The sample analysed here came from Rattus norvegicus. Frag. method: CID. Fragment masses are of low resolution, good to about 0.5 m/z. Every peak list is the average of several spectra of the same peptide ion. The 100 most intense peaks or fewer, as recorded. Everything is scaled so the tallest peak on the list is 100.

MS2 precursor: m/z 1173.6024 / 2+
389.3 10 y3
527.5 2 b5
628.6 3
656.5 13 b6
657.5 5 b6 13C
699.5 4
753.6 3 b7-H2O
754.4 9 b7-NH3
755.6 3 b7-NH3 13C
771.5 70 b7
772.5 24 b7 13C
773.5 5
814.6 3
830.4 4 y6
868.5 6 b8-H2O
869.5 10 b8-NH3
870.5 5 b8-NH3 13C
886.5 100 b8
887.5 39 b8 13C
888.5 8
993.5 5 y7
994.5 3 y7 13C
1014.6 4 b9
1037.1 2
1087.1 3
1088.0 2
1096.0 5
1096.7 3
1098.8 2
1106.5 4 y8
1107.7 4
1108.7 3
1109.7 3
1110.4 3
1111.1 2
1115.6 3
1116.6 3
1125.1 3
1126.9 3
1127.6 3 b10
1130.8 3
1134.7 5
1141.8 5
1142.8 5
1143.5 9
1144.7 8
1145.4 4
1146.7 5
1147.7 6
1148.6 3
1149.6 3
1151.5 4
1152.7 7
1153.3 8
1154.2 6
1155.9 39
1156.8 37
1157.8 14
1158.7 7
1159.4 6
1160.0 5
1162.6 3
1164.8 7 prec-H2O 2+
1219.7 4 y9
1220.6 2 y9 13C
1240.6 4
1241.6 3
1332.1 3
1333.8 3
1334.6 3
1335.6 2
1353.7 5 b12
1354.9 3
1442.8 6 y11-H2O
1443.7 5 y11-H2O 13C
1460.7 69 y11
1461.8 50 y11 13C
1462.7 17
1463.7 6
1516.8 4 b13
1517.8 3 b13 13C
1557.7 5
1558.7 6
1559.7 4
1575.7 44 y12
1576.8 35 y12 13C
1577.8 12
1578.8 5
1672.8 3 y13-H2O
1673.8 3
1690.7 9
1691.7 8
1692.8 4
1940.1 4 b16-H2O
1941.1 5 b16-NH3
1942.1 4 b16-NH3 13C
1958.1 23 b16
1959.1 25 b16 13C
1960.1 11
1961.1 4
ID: RSAVLEDDKLLLYYYDDVR, probability 99%
Modified residues: none | Chemical formula: C106H164N26O34 | Protein match: Long-chain-fatty-acid--CoA ligase 1 (Acsl1, P18163) | Residues: 73-91 | Organism: Rattus norvegicus | Residues whose order the peaks leave open: R1-L5, Y14-D16, D17-R19